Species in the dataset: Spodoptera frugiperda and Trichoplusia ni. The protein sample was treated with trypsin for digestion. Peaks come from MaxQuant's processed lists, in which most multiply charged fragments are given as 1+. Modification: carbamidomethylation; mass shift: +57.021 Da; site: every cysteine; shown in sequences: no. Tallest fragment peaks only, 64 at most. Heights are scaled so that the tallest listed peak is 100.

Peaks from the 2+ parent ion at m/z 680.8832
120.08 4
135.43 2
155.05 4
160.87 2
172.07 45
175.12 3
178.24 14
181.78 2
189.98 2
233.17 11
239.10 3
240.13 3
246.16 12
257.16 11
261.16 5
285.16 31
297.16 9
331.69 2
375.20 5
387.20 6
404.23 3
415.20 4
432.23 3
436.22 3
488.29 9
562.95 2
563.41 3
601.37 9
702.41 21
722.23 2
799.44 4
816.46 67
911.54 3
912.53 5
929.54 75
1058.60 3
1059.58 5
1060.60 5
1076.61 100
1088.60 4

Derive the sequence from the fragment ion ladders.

For the precursor at m/z 680.8832 in charge state 2+, the neutral mass is 1359.752 Da.

For the y series, read from the C-terminus and start from water plus a proton (19.018):
y1 175.12: +156.10 = R
y2 246.16: +71.04 = A
y3 375.20: +129.04 = E
y4 488.29: +113.09 = L/I
y5 601.37: +113.08 = L/I
y6 702.41: +101.04 = T
y7 816.46: +114.05 = N
y8 929.54: +113.08 = L/I
y9 1076.61: +147.07 = F
Remaining mass between the last y ion and MH+: 284.15 = a gap, perhaps Q + R

We read the b series from the N-terminus, starting from a proton (1.007):
b2 172.07: +171.06 = a gap, perhaps G + N
b3 285.16: +113.09 = L/I
b4 432.23: +147.07 = F

From these steps alone: (171.06 Da)LFLNTLLEAR. Read L as L or I.

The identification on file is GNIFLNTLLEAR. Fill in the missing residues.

171.06 Da is GN, whose residues add up to 171.064.
Peptide mass: 1359.751 Da (calculated).

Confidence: high
Peak annotations: 120.08 = Imm-F, 155.05 = b2-NH3, 172.07 = b2, 175.12 = y1, 233.17 = IF-CO internal, 246.16 = y2, 257.16 = a3, 261.16 = IF internal, 285.16 = b3, 375.20 = y3, 404.23 = a4, 415.20 = b4-NH3, 432.23 = b4, 488.29 = y4, 601.37 = y5, 702.41 = y6, 799.44 = y7-NH3, 816.46 = y7, 911.54 = y8-H2O, 929.54 = y8, 1058.60 = y9-H2O, 1059.58 = y9-NH3, 1076.61 = y9